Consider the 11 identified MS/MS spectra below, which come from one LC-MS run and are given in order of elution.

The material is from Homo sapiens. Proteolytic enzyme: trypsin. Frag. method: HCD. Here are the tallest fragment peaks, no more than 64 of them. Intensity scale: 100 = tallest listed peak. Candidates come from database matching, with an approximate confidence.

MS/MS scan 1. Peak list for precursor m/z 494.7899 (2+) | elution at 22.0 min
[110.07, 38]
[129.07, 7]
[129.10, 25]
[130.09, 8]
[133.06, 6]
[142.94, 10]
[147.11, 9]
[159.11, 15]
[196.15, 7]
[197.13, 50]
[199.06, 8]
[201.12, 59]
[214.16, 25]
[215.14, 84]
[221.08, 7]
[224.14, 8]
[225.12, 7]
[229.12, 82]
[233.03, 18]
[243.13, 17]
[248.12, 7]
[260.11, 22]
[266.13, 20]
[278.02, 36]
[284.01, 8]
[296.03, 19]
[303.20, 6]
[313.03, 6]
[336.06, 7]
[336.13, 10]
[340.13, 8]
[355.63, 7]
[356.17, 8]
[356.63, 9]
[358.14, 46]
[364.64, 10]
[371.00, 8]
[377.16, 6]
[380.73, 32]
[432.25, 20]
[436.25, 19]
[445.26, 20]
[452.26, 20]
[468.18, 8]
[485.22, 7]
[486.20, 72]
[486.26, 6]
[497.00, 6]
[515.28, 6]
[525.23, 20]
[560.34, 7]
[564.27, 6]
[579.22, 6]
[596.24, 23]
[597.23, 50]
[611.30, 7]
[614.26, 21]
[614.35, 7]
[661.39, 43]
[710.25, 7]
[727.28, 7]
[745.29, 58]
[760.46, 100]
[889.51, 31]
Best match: VEVTKEGVK
ID confidence: very high
Calculated mass: 987.5601 Da
Mass error: +5.2 ppm
Cleavages seen: 7 of 8
Protein match: cGMP-dependent protein kinase 1 (PRKG1, Q13976)
Residues the ladder does not order: G7-V8
Fragment ions:
129.10	y1-H2O
130.09	y1-NH3
147.11	y1
201.12	a2
229.12	b2
303.20	y3
380.73	y7 2+
432.25	y4
436.25	y8-H2O 2+
445.26	y8 2+
560.34	y5
661.39	y6
760.46	y7
889.51	y8

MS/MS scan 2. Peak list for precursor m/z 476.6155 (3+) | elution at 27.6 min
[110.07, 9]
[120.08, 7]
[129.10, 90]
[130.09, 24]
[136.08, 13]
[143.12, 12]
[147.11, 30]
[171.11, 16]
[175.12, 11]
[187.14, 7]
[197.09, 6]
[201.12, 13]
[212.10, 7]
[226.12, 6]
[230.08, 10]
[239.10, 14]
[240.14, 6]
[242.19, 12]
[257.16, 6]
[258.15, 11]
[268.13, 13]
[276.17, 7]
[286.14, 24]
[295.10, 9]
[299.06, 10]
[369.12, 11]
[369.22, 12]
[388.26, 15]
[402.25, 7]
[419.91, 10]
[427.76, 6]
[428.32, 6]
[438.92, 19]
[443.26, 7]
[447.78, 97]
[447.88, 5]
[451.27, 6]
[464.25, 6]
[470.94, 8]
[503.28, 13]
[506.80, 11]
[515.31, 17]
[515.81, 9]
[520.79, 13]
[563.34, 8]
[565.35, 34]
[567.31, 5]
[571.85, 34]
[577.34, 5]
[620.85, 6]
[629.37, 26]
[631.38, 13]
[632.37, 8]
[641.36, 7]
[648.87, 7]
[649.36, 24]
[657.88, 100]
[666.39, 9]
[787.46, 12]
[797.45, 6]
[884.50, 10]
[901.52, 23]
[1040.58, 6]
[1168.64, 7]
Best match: LGN[+0.9840]LKNGVKDIQK
ID confidence: very high
Calculated mass: 1426.8144 Da
Mass error: +7.2 ppm
Cleavages seen: 11 of 12
Protein match: cGMP-dependent protein kinase 1 (PRKG1, Q13976)
Residues the ladder does not order: G7-V8
Fragment ions:
129.10	y1-H2O
130.09	y1-NH3
143.12	a2
147.11	y1
171.11	b2
242.19	internal LK
257.16	y2-H2O
258.15	a3
268.13	b3-H2O
286.14	b3
388.26	y3
419.91	y11 3+
438.92	y12 3+
451.27	y8 2+
470.94	prec-NH3 3+
503.28	y4
506.80	y9-NH3 2+
515.31	y9 2+
520.79	b10 2+
563.34	y10-NH3 2+
571.85	y10 2+
577.34	b11 2+
620.85	y11-NH3 2+
629.37	y11 2+
631.38	y5
641.36	b6
648.87	y12-H2O 2+
649.36	y12-NH3 2+
657.88	y12 2+
787.46	y7
797.45	b8
884.50	y8-NH3
901.52	y8
1040.58	b10

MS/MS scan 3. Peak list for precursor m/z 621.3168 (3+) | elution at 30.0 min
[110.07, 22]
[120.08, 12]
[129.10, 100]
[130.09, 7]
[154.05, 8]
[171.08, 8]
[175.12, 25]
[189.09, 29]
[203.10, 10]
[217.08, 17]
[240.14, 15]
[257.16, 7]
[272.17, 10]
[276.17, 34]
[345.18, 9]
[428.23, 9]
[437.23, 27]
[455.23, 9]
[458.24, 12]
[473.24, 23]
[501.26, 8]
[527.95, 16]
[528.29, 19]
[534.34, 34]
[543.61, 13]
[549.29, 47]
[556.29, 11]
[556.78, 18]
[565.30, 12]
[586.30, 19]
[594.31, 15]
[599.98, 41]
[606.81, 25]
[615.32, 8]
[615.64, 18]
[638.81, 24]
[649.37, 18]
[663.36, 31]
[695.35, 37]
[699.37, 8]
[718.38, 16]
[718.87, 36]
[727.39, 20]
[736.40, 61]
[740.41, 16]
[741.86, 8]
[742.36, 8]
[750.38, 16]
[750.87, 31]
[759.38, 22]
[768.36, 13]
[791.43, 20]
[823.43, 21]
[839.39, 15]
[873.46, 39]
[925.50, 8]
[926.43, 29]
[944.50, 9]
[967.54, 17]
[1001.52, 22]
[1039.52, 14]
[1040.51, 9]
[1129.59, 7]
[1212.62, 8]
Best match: SEKQIM[+15.9949]QGAHSDFIVR
ID confidence: very high
Calculated mass: 1860.9152 Da
Mass error: +7.2 ppm
Cleavages seen: 12 of 15
Protein match: cGMP-dependent protein kinase 1 (PRKG1, Q13976)
Residues the ladder does not order: S1-E2, F13-V15
Fragment ions:
110.07	immonium H
120.08	immonium F
175.12	y1
189.09	a2
217.08	b2
257.16	y2-NH3
345.18	b3
428.23	y7-H2O 2+
437.23	y7 2+
455.23	b4-H2O
473.24	b4
501.26	y9 2+
534.34	y4
549.29	y14 3+
556.29	y10-H2O 2+
556.78	y10-NH3 2+
599.98	prec-CH4SO 3+
606.81	y11-CH4SO 2+
615.32	prec-H2O 3+
615.64	prec-NH3 3+
638.81	y11 2+
649.37	y5
663.36	y12-CH4SO 2+
695.35	y12 2+
727.39	y13-CH4SO 2+
736.40	y6
750.38	y13-H2O 2+
750.87	y13-NH3 2+
759.38	y13 2+
791.43	y14-CH4SO 2+
823.43	y14 2+
873.46	y7
944.50	y8
1001.52	y9
1129.59	y10
1212.62	y11-CH4SO

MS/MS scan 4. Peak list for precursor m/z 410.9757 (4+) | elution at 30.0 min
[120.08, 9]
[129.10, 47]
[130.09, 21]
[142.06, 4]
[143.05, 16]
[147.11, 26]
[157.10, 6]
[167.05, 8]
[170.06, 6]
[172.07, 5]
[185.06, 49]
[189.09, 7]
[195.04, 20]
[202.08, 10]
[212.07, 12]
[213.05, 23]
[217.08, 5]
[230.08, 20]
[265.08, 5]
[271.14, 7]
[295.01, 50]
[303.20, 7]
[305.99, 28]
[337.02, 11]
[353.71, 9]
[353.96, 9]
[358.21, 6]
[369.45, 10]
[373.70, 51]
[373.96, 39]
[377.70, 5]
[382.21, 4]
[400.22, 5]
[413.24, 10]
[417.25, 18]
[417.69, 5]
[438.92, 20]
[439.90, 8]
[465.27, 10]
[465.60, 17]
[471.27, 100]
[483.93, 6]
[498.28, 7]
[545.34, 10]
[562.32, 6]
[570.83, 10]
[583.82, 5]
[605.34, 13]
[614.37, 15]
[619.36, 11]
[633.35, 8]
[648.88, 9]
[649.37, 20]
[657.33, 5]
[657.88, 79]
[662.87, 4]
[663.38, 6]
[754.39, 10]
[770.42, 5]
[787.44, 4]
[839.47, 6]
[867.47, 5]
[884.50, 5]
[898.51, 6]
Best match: DNPSERLGNLKNGVK
ID confidence: very high
Calculated mass: 1639.8642 Da
Mass error: +5.8 ppm
Cleavages seen: 7 of 14
Protein match: cGMP-dependent protein kinase 1 (PRKG1, Q13976)
Residues the ladder does not order: D1-N2, E5-L10, G13-V14
Fragment ions:
129.10	y1-H2O
130.09	y1-NH3
147.11	y1
157.10	internal GV
172.07	internal GN
189.09	internal SE-CO
202.08	a2
212.07	b2-H2O
213.05	b2-NH3
217.08	internal SE
230.08	b2
271.14	internal NGV
303.20	y3
353.71	y13 4+
353.96	y13 4+ isotope
400.22	y4-NH3
417.25	y4
438.92	y12 3+
471.27	y13 3+
545.34	y5
614.37	y11 2+
648.88	y12-H2O 2+
649.37	y12-NH3 2+
657.88	y12 2+

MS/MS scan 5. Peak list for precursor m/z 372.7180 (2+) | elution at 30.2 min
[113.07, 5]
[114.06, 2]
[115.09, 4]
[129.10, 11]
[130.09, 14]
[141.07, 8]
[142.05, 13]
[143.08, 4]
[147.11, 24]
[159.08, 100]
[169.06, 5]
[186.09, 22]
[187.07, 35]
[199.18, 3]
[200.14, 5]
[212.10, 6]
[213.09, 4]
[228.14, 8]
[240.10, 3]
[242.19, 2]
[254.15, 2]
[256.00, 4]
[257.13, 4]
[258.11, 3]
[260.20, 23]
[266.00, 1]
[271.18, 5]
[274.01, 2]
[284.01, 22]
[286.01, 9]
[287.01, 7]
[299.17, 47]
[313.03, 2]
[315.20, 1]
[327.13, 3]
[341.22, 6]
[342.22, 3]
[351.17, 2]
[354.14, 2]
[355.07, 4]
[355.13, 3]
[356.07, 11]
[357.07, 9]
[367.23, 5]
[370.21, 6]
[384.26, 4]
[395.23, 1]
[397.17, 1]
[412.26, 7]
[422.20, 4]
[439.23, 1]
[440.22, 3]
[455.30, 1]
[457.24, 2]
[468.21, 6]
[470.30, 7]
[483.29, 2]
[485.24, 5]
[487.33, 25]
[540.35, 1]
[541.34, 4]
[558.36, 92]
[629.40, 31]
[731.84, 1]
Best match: N[+0.9840]AANLIK
ID confidence: very high
Calculated mass: 743.4178 Da
Mass error: +5.0 ppm
Cleavages seen: 5 of 6
Protein match: cGMP-dependent protein kinase 1 (PRKG1, Q13976)
Residues the ladder does not order: N4-L5
Fragment ions:
115.09	internal AA-CO
129.10	y1-H2O
130.09	y1-NH3
143.08	internal AA
147.11	y1
159.08	a2
169.06	b2-H2O
186.09	internal AN
187.07	b2
200.14	internal NL-CO
228.14	internal NL
240.10	b3-H2O
242.19	y2-H2O
257.13	internal AAN
258.11	b3
260.20	y2
299.17	internal ANL
315.20	y6 2+
341.22	internal NLI
354.14	b4-H2O
355.13	b4-NH3
370.21	internal AANL
412.26	internal ANLI
457.24	a5
468.21	b5-NH3
470.30	y4-NH3
485.24	b5
487.33	y4
541.34	y5-NH3
558.36	y5
629.40	y6

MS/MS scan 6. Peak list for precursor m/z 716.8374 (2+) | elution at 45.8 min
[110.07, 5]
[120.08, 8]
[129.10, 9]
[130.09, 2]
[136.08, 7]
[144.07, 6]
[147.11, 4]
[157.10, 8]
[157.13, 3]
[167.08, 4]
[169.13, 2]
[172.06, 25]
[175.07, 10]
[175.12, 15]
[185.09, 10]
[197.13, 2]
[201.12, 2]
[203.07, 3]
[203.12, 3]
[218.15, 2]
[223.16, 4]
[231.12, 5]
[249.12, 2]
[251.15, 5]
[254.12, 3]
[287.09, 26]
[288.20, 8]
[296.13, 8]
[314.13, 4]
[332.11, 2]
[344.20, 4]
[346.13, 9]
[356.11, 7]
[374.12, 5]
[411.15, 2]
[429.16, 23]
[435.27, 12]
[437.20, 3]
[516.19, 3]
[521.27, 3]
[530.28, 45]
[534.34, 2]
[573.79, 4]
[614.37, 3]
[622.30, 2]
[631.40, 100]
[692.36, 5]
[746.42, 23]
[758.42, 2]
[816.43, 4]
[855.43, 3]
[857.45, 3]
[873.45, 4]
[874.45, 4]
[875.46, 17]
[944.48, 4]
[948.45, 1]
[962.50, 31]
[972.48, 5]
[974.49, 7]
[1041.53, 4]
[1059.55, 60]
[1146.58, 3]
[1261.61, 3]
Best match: [+42.0106]-EDSPSEDPVFLR
ID confidence: very high
Calculated mass: 1431.6518 Da
Mass error: +5.9 ppm
Cleavages seen: 11 of 11
Protein match: cGMP-dependent protein kinase 1 (PRKG1, Q13976)
Residues the ladder does not order: none
Fragment ions:
120.08	immonium F
144.07	a1
157.10	internal SP-CO
167.08	internal SP-H2O
169.13	internal PV-CO
172.06	b1
175.07	internal DS-CO
175.12	y1
185.09	internal SP
197.13	internal PV
203.07	internal DS
287.09	b2
288.20	y2
296.13	internal PSE-H2O
314.13	internal PSE
332.11	internal SED
344.20	internal PVF
346.13	a3
356.11	b3-H2O
374.12	b3
429.16	internal PSED
435.27	y3
521.27	y9-H2O 2+
530.28	y9 2+
534.34	y4
573.79	y10 2+
614.37	y5-NH3
622.30	y11-H2O 2+
631.40	y5
746.42	y6
857.45	y7-H2O
875.46	y7
962.50	y8
1041.53	y9-H2O
1059.55	y9
1146.58	y10
1261.61	y11

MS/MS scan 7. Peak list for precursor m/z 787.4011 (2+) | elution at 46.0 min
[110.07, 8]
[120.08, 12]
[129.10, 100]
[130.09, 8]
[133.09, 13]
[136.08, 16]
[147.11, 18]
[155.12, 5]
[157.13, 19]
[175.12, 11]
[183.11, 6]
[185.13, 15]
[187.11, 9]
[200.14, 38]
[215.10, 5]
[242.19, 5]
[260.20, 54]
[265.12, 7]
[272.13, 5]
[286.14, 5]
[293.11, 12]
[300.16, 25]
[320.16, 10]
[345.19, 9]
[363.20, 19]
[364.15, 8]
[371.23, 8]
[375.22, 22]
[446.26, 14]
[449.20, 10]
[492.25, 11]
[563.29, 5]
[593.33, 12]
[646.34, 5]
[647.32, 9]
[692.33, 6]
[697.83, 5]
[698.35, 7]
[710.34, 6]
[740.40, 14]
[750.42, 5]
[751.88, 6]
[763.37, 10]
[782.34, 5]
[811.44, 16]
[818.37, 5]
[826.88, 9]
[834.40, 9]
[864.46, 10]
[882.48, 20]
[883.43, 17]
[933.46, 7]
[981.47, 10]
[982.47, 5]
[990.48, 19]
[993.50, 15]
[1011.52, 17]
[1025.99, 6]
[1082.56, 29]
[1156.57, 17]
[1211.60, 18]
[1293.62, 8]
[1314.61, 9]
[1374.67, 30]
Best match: AKYEAEAAFFAN[+0.9840]LK
ID confidence: very high
Calculated mass: 1572.7824 Da
Mass error: +3.3 ppm
Cleavages seen: 13 of 13
Protein match: cGMP-dependent protein kinase 1 (PRKG1, Q13976)
Residues the ladder does not order: none
Fragment ions:
120.08	immonium F
129.10	y1-H2O
130.09	y1-NH3
136.08	immonium Y
147.11	y1
183.11	b2-NH3
200.14	b2
242.19	y2-H2O
260.20	y2
265.12	internal YE-CO
272.13	internal AEA
293.11	internal YE
300.16	internal AN[+0.9840]L
345.19	b3-H2O
363.20	b3
364.15	internal YEA
375.22	y3
446.26	y4
492.25	b4
563.29	b5
593.33	y5
692.33	b6
740.40	y6
751.88	y13 2+
763.37	b7
811.44	y7
834.40	b8
882.48	y8
981.47	b9
993.50	y9-H2O
1011.52	y9
1082.56	y10
1211.60	y11
1314.61	b12
1374.67	y12

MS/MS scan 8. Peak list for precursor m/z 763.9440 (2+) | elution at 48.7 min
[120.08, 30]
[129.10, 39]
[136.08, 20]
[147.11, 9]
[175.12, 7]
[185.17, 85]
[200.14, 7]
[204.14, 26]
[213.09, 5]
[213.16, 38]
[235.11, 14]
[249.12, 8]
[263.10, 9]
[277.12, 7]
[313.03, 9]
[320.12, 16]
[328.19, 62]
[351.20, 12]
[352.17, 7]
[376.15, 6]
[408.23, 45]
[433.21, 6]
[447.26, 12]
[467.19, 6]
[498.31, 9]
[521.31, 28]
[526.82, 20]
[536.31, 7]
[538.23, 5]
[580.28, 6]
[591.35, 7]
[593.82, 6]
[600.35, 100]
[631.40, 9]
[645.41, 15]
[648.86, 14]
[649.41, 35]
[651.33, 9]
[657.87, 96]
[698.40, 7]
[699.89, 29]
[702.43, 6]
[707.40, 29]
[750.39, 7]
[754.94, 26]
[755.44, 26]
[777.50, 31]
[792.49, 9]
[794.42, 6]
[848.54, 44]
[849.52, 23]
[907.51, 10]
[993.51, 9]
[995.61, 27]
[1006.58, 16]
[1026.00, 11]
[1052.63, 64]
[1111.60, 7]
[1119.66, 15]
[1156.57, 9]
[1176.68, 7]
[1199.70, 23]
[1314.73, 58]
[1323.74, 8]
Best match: LVDFGFAKKIGFGK
ID confidence: very high
Calculated mass: 1525.8657 Da
Mass error: +5.1 ppm
Cleavages seen: 13 of 13
Protein match: cGMP-dependent protein kinase 1 (PRKG1, Q13976)
Residues the ladder does not order: none
Fragment ions:
120.08	immonium F
129.10	y1-H2O
147.11	y1
185.17	a2
200.14	internal AK
204.14	y2
213.16	b2
235.11	internal DF-CO
263.10	internal DF
320.12	internal DFG
328.19	b3
351.20	y3
352.17	internal FGF
408.23	y4
467.19	internal DFGF
498.31	y9 2+
521.31	y5
526.82	y10 2+
600.35	y11 2+
648.86	y12-H2O 2+
649.41	y6
657.87	y12 2+
698.40	y13-H2O 2+
707.40	y13 2+
754.94	prec-H2O 2+
755.44	prec-H2O 2+ isotope
777.50	y7
848.54	y8
995.61	y9
1006.58	b9
1052.63	y10
1119.66	b10
1176.68	b11
1199.70	y11
1314.73	y12
1323.74	b12

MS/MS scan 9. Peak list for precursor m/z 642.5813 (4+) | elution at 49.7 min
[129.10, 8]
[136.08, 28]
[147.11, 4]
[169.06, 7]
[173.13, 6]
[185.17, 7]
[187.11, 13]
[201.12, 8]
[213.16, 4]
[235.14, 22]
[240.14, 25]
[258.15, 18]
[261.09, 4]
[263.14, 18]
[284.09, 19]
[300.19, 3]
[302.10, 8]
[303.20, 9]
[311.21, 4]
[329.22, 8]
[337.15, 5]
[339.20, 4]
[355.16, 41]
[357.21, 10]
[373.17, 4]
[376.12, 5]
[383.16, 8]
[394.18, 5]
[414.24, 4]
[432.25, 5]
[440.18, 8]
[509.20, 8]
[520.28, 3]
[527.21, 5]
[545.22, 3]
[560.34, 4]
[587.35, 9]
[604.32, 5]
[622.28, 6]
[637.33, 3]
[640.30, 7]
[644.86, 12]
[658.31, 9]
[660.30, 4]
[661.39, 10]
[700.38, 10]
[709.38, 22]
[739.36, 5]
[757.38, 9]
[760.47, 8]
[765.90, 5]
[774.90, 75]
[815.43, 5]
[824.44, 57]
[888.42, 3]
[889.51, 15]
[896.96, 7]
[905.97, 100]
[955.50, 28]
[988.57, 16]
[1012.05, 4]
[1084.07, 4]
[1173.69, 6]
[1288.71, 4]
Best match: EGDVGSLVYVMEDGKVEVTKEGVK
ID confidence: very high
Calculated mass: 2566.2836 Da
Mass error: +4.8 ppm
Cleavages seen: 17 of 23
Protein match: cGMP-dependent protein kinase 1 (PRKG1, Q13976)
Residues the ladder does not order: E1-D3, G5-S6, G14-K15, E17-V18, G22-V23
Fragment ions:
129.10	y1-H2O
136.08	immonium Y
147.11	y1
169.06	b2-H2O
173.13	internal SL-CO
185.17	internal LV-CO
201.12	internal SL
213.16	internal LV
235.14	internal VY-CO
240.14	internal KE-H2O
258.15	internal KE
261.09	internal ME
263.14	internal VY
284.09	b3-H2O
300.19	internal SLV
302.10	b3
303.20	y3
311.21	internal VTK-H2O
329.22	internal VTK
339.20	internal KVE-H2O
357.21	internal KVE
376.12	internal MED
383.16	b4-H2O
414.24	y4-H2O
432.25	y4
440.18	b5-H2O
527.21	b6-H2O
545.22	b6
560.34	y5
587.35	y11 2+
604.32	y16 3+
637.33	y17 3+
640.30	b7-H2O
644.86	y12 2+
658.31	b7
661.39	y6
700.38	y13-H2O 2+
709.38	y13 2+
739.36	b8-H2O
757.38	b8
765.90	y14-H2O 2+
774.90	y14 2+
815.43	y15-H2O 2+
824.44	y15 2+
889.51	y8
896.96	y16-H2O 2+
905.97	y16 2+
955.50	y17 2+
988.57	y9
1012.05	y18 2+
1084.07	y20 2+
1173.69	y11
1288.71	y12

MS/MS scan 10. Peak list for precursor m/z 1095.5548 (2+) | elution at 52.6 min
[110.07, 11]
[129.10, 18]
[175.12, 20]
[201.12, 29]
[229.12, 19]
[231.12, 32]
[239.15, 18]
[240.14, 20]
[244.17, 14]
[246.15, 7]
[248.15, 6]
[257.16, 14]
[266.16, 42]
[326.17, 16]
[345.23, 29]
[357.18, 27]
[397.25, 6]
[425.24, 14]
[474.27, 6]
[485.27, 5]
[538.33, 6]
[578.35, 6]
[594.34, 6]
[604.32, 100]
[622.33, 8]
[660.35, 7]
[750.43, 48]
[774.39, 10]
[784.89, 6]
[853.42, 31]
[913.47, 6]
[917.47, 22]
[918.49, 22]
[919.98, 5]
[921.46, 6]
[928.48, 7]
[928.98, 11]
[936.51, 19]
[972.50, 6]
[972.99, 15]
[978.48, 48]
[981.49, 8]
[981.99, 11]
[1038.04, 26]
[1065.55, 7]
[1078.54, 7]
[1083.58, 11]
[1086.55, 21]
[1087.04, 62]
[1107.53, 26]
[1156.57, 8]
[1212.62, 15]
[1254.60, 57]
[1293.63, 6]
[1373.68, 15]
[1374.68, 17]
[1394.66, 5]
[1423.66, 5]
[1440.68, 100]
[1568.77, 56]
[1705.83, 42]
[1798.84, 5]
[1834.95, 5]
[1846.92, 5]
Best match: DIQKHKWFEGFNWEGLR
ID confidence: very high
Calculated mass: 2189.0807 Da
Mass error: +6.6 ppm
Cleavages seen: 15 of 16
Protein match: cGMP-dependent protein kinase 1 (PRKG1, Q13976)
Residues the ladder does not order: G15-L16
Fragment ions:
110.07	immonium H
175.12	y1
201.12	a2
229.12	b2
257.16	internal QK
266.16	internal KH
345.23	y3
357.18	b3
474.27	y4
485.27	b4
594.34	a5
604.32	b5-H2O
622.33	b5
660.35	y5
750.43	b6
774.39	y6
784.89	y12 2+
853.42	y13 2+
917.47	y14 2+
921.46	y7
936.51	b7
972.50	y15-H2O 2+
972.99	y15-NH3 2+
978.48	y8
981.49	y15 2+
981.99	y15 2+ isotope
1038.04	y16 2+
1083.58	b8
1086.55	prec-H2O 2+
1087.04	prec-NH3 2+
1107.53	y9
1212.62	b9
1254.60	y10
1440.68	y11
1568.77	y12
1705.83	y13

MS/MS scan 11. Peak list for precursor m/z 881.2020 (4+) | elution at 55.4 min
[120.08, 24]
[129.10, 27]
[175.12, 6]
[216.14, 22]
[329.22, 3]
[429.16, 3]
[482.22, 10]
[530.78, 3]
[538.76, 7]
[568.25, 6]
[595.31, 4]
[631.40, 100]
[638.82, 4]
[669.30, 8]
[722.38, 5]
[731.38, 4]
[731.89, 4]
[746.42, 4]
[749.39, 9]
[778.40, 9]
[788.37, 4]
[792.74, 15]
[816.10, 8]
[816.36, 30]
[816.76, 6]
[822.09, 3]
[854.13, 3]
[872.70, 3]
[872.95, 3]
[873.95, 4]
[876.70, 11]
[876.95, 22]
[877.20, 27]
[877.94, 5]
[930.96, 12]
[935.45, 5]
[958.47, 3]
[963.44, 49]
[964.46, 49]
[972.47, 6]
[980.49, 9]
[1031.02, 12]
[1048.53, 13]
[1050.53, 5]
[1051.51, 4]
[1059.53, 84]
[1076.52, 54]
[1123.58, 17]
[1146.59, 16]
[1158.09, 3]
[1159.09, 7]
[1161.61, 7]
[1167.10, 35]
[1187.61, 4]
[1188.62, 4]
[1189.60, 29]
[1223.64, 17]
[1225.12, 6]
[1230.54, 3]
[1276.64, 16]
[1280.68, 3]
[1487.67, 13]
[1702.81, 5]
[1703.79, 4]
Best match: [-17.0265]-QGARGDTFFIISKGTVNVTREDSPSEDPVFLR
ID confidence: very high
Calculated mass: 3520.7587 Da
Mass error: +5.7 ppm
Cleavages seen: 14 of 31
Protein match: cGMP-dependent protein kinase 1 (PRKG1, Q13976)
Residues the ladder does not order: Q1-D6, K13-G14, N17-D22, S23-E26, P28-L31
Fragment ions:
120.08	immonium F
175.12	y1
216.14	internal SK
329.22	internal ISK
429.16	internal EDSP
482.22	b9 2+
538.76	b10 2+
568.25	b6
595.31	b11 2+
631.40	y5
638.82	b12 2+
669.30	b7
722.38	b14-H2O 2+
731.38	b14 2+
731.89	b14 2+ isotope
746.42	y6
749.39	y20 3+
778.40	y21 3+
788.37	a8
792.74	b22 3+
816.10	y22 3+
816.36	b8
876.70	prec-H2O 4+
876.95	prec-NH3 4+
877.20	prec-NH3 4+ isotope
930.96	y16 2+
935.45	a9
963.44	b9
980.49	y17 2+
1031.02	y18 2+
1048.53	a10
1050.53	y19-H2O 2+
1076.52	b10
1123.58	y20 2+
1146.59	y10
1158.09	y21-H2O 2+
1161.61	a11
1167.10	y21 2+
1188.62	b22 2+
1189.60	b11
1223.64	y22 2+
1276.64	b12